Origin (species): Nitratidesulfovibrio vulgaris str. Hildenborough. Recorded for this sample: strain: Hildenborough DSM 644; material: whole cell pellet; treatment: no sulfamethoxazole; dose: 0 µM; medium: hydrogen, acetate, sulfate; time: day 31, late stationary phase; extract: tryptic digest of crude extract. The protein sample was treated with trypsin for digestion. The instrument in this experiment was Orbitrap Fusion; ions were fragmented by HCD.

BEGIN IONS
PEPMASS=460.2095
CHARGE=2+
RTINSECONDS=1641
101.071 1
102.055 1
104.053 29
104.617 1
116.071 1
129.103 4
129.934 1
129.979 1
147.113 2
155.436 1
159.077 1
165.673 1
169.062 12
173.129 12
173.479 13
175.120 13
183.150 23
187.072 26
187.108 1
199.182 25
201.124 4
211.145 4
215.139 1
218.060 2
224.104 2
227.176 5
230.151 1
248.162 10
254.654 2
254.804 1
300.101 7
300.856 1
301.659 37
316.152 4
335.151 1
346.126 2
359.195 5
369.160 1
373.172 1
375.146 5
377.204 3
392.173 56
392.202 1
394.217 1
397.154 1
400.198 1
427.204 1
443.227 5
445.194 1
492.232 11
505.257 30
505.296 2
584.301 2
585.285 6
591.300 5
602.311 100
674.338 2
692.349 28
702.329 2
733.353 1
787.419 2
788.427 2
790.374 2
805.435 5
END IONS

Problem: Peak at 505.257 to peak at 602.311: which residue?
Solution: That is a gap of 97.054, so it matches proline (P) (residue mass 97.053).

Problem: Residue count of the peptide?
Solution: It has 8 residues.

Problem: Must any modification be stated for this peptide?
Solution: Yes. To report: carbamidomethylation on C7.

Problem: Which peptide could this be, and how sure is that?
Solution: EGMPIGC[+57.0215]R - 0.99

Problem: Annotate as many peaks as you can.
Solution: 175.120 = y1 +R; 335.151 = y2 +C[+57.0215]; 392.173 = y3 +G; 505.257 = y4 +I; 602.311 = y5 +P; 301.659 = y5++; 733.353 = y6 +M; 790.374 = y7 +G; 187.072 = b2 +EG; 375.146 = y3-NH3; 585.285 = y5-NH3; 169.062 = b2-H2O; 300.101 = b3-H2O; 397.154 = b4-H2O; 102.055 = a1; 159.077 = a2; 183.150 = int PI-CO; 211.145 = int PI; 218.060 = int GC[+57.0215]; 104.053 = imm. M
Probable co-eluting peptide: LLTVDETK [z=2] - 147.113 = y1; 227.176 = b2; 248.162 = y2; 377.204 = y3; 492.232 = y4; 591.300 = y5; 692.349 = y6; 805.435 = y7